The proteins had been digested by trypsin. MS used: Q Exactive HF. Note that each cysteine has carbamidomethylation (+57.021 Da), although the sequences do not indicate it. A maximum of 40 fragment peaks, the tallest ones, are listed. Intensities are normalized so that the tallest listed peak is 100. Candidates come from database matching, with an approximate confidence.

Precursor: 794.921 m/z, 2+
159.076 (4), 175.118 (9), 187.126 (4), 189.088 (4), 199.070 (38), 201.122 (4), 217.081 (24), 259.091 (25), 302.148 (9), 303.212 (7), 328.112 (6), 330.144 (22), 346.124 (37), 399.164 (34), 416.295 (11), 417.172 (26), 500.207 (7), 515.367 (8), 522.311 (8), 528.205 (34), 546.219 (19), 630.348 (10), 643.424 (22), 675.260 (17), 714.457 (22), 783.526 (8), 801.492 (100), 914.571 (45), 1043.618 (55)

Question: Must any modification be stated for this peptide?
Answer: Yes, the peptide bears cyclisation to pyroglutamate on the N-terminus.

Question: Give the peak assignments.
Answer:
- 159.076: int(AS)
- 189.088: int(SE-CO)
- 199.070: int(SE-H2O)
- 201.122: int(IS)
- 217.081: int(SE)
- 259.091: int(EE)
- 302.148: a3
- 303.212: y2
- 328.112: int(SEE-H2O)
- 330.144: b3
- 346.124: int(SEE)
- 399.164: b4-H2O
- 416.295: y3
- 417.172: b4
- 515.367: y4
- 522.311: y9++
- 528.205: b5-H2O
- 546.219: b5
- 630.348: y11++
- 643.424: y5
- 675.260: b6
- 714.457: y6
- 801.492: y7
- 914.571: y8
- 1043.618: y9

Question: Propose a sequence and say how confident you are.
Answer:
1. [Gln->pyro-Glu]-QFASEEISAQVLRK (confidence 99%)

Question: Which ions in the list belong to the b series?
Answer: b3, b4, b5 and b6.

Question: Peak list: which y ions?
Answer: y2, y3, y4, y5, y6, y7, y8, y9 and y11.